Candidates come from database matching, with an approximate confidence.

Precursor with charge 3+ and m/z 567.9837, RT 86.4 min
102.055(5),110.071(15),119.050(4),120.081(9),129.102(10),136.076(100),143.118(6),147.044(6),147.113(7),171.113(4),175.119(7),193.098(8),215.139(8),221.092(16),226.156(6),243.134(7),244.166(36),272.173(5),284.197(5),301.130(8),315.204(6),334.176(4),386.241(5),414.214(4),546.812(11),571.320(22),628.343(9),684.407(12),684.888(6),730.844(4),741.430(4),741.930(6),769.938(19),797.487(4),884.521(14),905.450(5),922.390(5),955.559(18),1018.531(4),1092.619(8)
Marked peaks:
110.071 → imm(H)
129.102 → y1-H2O
136.076 → imm(Y)
143.118 → internal-GL-CO
147.113 → y1
171.113 → internal-GL
193.098 → a2
221.092 → b2
226.156 → y2-H2O
244.166 → y2
284.197 → internal-GLI
301.130 → internal-YH
315.204 → y3
334.176 → b3
386.241 → y4
414.214 → internal-IYH
546.812 → y11²⁺
571.320 → y6
628.343 → y12²⁺
684.407 → y7
684.888 → y13²⁺
741.430 → y14²⁺
741.930 → y14²⁺ M+1
769.938 → y15²⁺
797.487 → y8
884.521 → y9
905.450 → b8
955.559 → y10
1018.531 → b9
1092.619 → y11
Top candidate: YGLIYHASLIGQAAPK [near certain, 99%]
Chemical formula: C80H124N20O21; Calculated mass: 1700.9250 Da; Precursor mass error: +2.5 ppm; Matched intensity: 86%; Cleavages seen: 14 of 15; Stretches of unproven order: G11-Q12

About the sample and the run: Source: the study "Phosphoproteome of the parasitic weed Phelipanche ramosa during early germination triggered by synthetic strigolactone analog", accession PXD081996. The study examines protein phosphorylation changes in conditioned seeds of the root parasitic weed branched broomrape during early germination induced by the synthetic strigolactone analog rac-GR24. Conditioned seeds were treated with GR24 or water for 30 min and 6 h, and peptides before and after phosphopeptide enrichment were profiled. Only one run is deposited here. Phenol protein extraction with phosphatase inhibitors, SP3 trypsin digestion, TiO2 phosphopeptide enrichment; nanoLC (PepMap Neo C18, 120 min gradient) on Orbitrap Exploris 240, data-dependent HCD, label-free. Sample conditions: organism: Phelipanche ramosa; material: seeds. Protein cleavage by trypsin. Instrument = Orbitrap Exploris 240; fragmentation = HCD.